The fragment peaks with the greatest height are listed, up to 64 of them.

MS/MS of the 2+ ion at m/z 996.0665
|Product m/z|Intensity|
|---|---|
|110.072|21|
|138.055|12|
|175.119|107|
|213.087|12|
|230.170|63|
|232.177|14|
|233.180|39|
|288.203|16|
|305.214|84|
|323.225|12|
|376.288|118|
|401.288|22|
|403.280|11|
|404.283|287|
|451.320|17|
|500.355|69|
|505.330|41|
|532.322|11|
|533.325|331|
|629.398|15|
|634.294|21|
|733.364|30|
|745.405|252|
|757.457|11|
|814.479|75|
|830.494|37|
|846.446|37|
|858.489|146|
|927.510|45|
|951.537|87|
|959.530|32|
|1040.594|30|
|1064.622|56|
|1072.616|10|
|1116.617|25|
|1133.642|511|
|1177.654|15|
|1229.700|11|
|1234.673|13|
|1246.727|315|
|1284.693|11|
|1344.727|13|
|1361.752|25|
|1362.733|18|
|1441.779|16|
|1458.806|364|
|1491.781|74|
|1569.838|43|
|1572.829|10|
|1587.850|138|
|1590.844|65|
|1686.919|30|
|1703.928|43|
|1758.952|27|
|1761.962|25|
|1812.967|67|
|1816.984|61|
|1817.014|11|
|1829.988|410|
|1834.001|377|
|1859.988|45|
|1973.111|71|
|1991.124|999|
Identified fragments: 175.12: y1 +R, 288.20: y2 +I, 401.29: y3 +I, 500.36: y4 +V, 629.40: y5 +E, 757.46: y6 +Q, 814.48: y7 +G, 951.54: y8 +H, 1064.62: y9 +L, 1133.64: y10 +S(-18.01), 1246.73: y11 +L, 1361.75: y12 +D, 1458.81: y13 +P, 1587.85: y14 +E, 404.28: b1 +(+304.21)-V, 533.33: b2 +E, 745.41: b4 +PD, 858.49: b5 +L, 927.51: b6 +S(-18.01), 1040.59: b7 +L, 1177.65: b8 +H, 1234.67: b9 +G, 1362.73: b10 +Q, 1491.78: b11 +E, 1590.84: b12 +V, 1703.93: b13 +I, 1817.01: b14 +I, 1116.62: y10-NH3, 1229.70: y11-NH3, 1441.78: y13-NH3, 1569.84: y14-H2O, 1344.73: b10-H2O, 1572.83: b12-H2O, 376.29: a1, 505.33: a2, 830.49: a5, 1991.12: precursor, 213.09: PD internal, 110.07: immonium H, 305.21: cleaved tag
Best match: (+304.21)-VEPDLS(-18.01)LHGQEVIIR, strong
Modified residues: a TMTpro tag on the N-terminus and dehydration on S6; Formula: C83[13C]7H148N22[15N]2O26; Calculated mass: 1990.1172 Da; Precursor mass error: +0.6 ppm; Bond coverage: 14 of 14; Protein match: Myoglobin (MB, A0A9F2N9H4); Organism: Python bivittatus; Stretches of unproven order: none

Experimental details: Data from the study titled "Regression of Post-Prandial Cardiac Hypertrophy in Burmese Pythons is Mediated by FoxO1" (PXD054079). The specimen is from Python bivittatus. Conditions of this sample: material: heart ventricle tissue; mixed: pooled feeding timepoints (TMT multiplex). The protease here was trypsin. Tandem mass spectra were obtained on Q Exactive HF-X. Where isotope peaks gave a fragment's charge, it was converted to its singly charged m/z.